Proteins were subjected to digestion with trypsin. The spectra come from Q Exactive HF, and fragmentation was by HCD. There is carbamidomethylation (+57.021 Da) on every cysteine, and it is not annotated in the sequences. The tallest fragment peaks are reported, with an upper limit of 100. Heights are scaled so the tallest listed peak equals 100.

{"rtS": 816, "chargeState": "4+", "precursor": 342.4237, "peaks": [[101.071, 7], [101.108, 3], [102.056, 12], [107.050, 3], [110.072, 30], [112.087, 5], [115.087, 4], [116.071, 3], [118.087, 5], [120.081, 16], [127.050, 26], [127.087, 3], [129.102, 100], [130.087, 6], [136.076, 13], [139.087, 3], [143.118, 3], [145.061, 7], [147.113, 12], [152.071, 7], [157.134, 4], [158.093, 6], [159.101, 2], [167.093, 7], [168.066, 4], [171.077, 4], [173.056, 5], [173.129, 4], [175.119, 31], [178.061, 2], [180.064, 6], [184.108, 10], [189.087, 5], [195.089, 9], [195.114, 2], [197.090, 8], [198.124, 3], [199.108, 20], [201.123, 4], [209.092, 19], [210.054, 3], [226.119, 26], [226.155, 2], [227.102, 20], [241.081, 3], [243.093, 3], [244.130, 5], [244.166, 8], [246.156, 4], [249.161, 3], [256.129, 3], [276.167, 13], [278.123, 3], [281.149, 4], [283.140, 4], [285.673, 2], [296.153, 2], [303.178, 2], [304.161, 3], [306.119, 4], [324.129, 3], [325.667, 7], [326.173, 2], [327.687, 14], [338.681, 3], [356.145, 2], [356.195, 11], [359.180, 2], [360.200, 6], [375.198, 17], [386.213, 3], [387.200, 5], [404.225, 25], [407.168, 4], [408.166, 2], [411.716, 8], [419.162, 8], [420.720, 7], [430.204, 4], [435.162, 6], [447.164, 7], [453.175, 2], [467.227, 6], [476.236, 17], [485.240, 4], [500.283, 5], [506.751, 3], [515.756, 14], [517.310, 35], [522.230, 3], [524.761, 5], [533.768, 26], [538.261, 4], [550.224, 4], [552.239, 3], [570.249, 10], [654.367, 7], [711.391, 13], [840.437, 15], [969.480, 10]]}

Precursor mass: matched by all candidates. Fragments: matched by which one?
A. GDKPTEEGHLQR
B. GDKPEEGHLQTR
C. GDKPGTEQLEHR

B = GDKPEEGHLQTR. Matching the b and y ions to the spectrum gives 6 for A, 14 for B and 5 for C.

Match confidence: 99%
Fragment ions: 175.119 y1, 276.167 y2, 404.225 y3, 517.310 y4, 654.367 y5, 327.687 y5++, 711.391 y6, 356.195 y6++, 840.437 y7, 420.720 y7++, 969.480 y8, 485.240 y8++, 533.768 y9++, 173.056 b2, 158.093 y1-NH3, 386.213 y3-H2O, 387.200 y3-NH3, 500.283 y4-NH3, 411.716 y7-H2O++, 476.236 y8-H2O++, 524.761 y9-H2O++, 283.140 b3-H2O, 145.061 a2, 306.119 int EGH-H2O, 324.129 int EGH, 356.145 int PEE, 453.175 int EEGH, 550.224 int PEEGH, 101.071 immonium Q, 101.108 immonium K, 102.056 immonium E, 110.072 immonium H, 112.087 immonium R-NH3